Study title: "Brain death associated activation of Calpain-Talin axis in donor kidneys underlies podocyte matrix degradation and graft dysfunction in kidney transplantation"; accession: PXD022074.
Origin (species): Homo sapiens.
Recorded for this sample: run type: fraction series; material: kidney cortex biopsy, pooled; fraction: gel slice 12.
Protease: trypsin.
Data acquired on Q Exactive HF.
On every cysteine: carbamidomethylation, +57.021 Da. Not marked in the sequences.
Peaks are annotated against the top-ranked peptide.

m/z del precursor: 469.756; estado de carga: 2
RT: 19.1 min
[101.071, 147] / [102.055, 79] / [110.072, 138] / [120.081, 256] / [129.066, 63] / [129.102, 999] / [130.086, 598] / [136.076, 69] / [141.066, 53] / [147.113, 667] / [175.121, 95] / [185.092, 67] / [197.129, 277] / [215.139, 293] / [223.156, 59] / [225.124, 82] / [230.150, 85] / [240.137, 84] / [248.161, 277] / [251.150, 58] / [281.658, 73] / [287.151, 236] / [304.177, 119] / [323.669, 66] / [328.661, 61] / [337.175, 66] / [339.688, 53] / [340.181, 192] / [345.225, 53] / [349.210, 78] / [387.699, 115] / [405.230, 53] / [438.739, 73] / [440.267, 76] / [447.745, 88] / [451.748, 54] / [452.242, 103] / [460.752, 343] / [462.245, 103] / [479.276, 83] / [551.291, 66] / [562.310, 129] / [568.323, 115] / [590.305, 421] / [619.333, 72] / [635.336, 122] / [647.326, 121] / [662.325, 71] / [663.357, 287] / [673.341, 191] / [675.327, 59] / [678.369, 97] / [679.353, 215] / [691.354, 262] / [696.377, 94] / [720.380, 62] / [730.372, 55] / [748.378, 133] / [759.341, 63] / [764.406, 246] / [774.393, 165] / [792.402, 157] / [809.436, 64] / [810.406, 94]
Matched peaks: {"101.071": "imm. Q", "120.081": "imm. F", "129.102": "y1-H2O", "130.086": "y1-NH3", "147.113": "y1", "230.150": "y2-H2O", "248.161": "y2", "287.151": "b2-NH3", "304.177": "b2", "337.175": "b6-H2O^2+", "349.210": "y3", "387.699": "b7-H2O^2+", "460.752": "p-H2O^2+", "462.245": "b4", "562.310": "a5", "590.305": "b5", "635.336": "y6", "663.357": "a6", "673.341": "b6-H2O", "691.354": "b6", "764.406": "a7", "774.393": "b7-H2O", "792.402": "b7"}
Rank 1: FRTGQTTK
Conf.: confident
Formula: C40H67N13O13 | Matched intensity: 61% | From protein: Target of Myb1 membrane trafficking protein (TOM1, O60784) | Protein positions: 304-311 | Protein's organism: Homo sapiens